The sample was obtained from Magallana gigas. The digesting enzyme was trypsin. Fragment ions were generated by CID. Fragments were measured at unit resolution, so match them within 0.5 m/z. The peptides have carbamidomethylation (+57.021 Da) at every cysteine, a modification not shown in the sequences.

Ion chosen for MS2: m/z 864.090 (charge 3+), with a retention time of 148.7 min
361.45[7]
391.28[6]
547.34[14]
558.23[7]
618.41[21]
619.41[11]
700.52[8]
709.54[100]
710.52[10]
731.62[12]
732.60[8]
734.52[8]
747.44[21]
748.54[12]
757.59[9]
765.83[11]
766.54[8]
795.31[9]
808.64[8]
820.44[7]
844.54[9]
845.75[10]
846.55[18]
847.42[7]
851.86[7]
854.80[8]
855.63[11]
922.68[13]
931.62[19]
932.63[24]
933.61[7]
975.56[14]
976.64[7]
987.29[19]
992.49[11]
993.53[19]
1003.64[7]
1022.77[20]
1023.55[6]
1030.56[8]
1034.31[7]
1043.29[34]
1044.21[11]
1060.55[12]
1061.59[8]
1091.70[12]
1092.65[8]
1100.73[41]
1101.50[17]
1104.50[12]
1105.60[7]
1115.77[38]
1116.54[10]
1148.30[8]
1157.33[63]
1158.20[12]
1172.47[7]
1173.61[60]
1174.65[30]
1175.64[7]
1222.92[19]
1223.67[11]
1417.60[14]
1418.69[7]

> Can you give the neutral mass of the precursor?
Mass (neutral) 2589.248 Da, computed as (m/z − 1.00728) × 3.

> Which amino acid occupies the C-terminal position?
Lysine (K).

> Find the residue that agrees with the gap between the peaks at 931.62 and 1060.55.
The gap is 128.93, which matches glutamate (E), residue mass 129.04.

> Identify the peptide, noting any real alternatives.
  NYIDPSKIELPSEEDIEAWDVK - confident

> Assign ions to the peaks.
709.54 [y(12)²⁺]; 1157.33 [y(20)²⁺]; 1100.73 [y(19)²⁺]; 1115.77 [b(19)²⁺]; 1043.29 [y(18)²⁺]; 747.44 [y(6)]; 618.41 [y(5)]; 1022.77 [b(18)²⁺]; 987.29 [b(17)²⁺]; 931.62 [b(8)]; 1222.92 [b(21)²⁺]; 547.34 [y(4)]; 975.56 [y(8)]; 1417.60 [y(12)]; 922.68 [b(16)²⁺]; 1060.55 [b(9)]; 1091.70 [y(19)-H2O²⁺]; 748.54 [y(6) M+1]; 1104.50 [y(9)]; 619.41 [y(5) M+1]; 1148.30 [y(20)-H2O²⁺]; 700.52 [y(12)-H2O²⁺]; 808.64 [b(14)²⁺]; 1061.59 [b(9) M+1]; 1418.69 [y(12) M+1]; 361.45 [y(3)]; 1105.60 [y(9) M+1]; 976.64 [y(8) M+1]; 391.28 [b(3)]

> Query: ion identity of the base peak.
The ion y(12)²⁺ accounts for m/z 709.54: the last 12 residues (PSEEDIEAWDVK), charge 2+.